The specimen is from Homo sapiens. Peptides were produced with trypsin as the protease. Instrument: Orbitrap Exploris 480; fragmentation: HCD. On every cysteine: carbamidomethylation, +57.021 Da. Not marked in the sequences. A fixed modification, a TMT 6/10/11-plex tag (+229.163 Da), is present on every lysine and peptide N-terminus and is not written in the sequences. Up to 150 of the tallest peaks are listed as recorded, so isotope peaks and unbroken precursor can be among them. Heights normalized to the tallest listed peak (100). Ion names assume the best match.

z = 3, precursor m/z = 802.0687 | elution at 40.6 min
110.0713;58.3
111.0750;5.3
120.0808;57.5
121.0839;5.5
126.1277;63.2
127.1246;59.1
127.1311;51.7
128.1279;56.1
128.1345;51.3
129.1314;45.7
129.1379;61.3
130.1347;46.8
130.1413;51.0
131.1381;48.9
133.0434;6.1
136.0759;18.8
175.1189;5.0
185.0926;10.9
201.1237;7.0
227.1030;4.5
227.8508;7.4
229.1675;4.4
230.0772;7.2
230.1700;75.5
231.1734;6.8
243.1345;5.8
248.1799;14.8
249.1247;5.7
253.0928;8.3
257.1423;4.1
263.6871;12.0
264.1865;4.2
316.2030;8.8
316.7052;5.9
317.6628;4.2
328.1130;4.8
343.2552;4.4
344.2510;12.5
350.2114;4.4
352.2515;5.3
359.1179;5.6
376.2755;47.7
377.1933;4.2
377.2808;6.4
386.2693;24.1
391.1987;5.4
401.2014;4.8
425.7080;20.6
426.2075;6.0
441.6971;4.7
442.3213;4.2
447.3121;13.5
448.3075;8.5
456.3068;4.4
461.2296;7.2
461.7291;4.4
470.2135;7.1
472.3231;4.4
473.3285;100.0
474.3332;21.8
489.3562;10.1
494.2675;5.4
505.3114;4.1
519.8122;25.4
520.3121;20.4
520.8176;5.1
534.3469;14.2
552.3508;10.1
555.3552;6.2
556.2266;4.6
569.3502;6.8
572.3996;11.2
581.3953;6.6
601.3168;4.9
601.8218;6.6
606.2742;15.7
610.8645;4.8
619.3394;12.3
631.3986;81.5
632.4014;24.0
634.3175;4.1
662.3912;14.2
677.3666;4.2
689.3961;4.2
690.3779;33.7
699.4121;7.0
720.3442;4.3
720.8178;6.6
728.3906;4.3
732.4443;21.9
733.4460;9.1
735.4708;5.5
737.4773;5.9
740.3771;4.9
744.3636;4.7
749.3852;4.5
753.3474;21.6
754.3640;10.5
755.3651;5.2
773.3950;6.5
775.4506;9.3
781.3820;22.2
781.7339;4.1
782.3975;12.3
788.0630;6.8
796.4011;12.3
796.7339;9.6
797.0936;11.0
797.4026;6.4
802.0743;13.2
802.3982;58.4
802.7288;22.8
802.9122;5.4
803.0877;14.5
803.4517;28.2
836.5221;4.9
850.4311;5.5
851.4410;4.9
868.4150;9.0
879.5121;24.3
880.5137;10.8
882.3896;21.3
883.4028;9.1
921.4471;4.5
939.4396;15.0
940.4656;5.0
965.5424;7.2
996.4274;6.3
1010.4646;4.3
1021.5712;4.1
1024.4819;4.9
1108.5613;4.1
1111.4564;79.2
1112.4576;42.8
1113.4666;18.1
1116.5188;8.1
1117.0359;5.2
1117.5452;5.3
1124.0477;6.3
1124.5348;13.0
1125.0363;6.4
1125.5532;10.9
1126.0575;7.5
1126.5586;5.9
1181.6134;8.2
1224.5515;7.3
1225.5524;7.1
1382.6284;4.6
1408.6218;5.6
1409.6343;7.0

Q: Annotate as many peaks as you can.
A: 376.2755 = y1+ +K, 447.3121 = y2+ +A, 534.3469 = y3+ +S, 631.3986 = y4+ +P, 316.2030 = y4++, 732.4443 = y5+ +T, 879.5121 = y6+ +F, 606.2742 = b3+ +DTC, 753.3474 = b4+ +F, 882.3896 = b5+ +E, 996.4274 = b7+ +GG, 1111.4564 = b8+ +D, 1224.5515 = b9+ +I, 1408.6218 = b11-H2O+, 796.4011 = precursor-NH3+++, 802.0743 = precursor+++, 230.0772 = int(GGD), 359.1179 = int(EGGD), 120.0808 = imm(F), 133.0434 = imm(C(cam)), 230.1700 = whole tag, 126.1277 = reporter ion, 127.1246 = reporter ion, 127.1311 = reporter ion, 128.1279 = reporter ion, 128.1345 = reporter ion, 129.1314 = reporter ion, 129.1379 = reporter ion, 130.1347 = reporter ion, 130.1413 = reporter ion, 131.1381 = reporter ion, 121.0839 = imm(F) M+1, 231.1734 = whole tag M+1, 316.7052 = y4++ M+1, 377.2808 = y1+ M+1, 632.4014 = y4+ M+1, 733.4460 = y5+ M+1, 796.7339 = precursor-NH3+++ M+1, 880.5137 = y6+ M+1, 1112.4576 = b8+ M+1, 1113.4666 = b8+ M+2, 1225.5524 = b9+ M+1, 1409.6343 = b11-H2O+ M+1

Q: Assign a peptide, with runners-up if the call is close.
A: DTCFEGGDITTVFTPSAK (prob. 90%)

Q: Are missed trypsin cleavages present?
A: Count: 0.

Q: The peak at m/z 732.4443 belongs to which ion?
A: m/z 732.4443 is labelled y5+, which refers to the last 5 residues (TPSAK), charge 1+.